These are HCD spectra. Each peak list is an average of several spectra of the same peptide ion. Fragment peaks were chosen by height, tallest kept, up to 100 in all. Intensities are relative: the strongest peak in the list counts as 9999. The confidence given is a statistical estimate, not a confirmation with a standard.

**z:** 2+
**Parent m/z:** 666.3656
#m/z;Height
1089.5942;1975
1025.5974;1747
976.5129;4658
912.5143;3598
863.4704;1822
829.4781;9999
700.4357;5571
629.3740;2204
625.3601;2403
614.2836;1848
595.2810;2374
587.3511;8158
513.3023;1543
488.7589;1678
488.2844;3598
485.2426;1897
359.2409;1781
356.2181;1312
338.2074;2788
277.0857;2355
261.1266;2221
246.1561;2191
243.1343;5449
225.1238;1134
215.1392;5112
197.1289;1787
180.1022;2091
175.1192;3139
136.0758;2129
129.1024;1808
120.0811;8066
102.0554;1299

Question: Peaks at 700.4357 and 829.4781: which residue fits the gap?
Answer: The residue mass of glutamate (E) is 129.0426, which matches the gap of 129.0424.

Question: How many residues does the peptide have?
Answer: Residue count: 11.

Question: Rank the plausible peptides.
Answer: ELLM(+15.99)EIVEIAR, probability 99%

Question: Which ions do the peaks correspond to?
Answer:
- 829.4781: y7
- 587.3511: y5
- 700.4357: y6
- 243.1343: b2
- 215.1392: a2
- 976.5129: y8
- 488.2844: y4
- 912.5143: y8-CH4SO
- 175.1192: y1
- 338.2074: b3-H2O
- 277.0857: M(+15.99)E internal
- 261.1266: LM(+15.99) internal
- 246.1561: y2
- 1089.5942: y9
- 485.2426: b4-H2O
- 614.2836: b5-H2O
- 359.2409: y3
- 1025.5974: y9-CH4SO
- 488.7589: y8++
- 356.2181: b3
- 102.0554: a1
- 225.1238: b2-H2O

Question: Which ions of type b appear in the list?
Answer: b2 and b3.

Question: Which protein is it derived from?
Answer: Glutamate-pyruvate aminotransferase AlaA (alaA, P0A959), residues 188 to 198.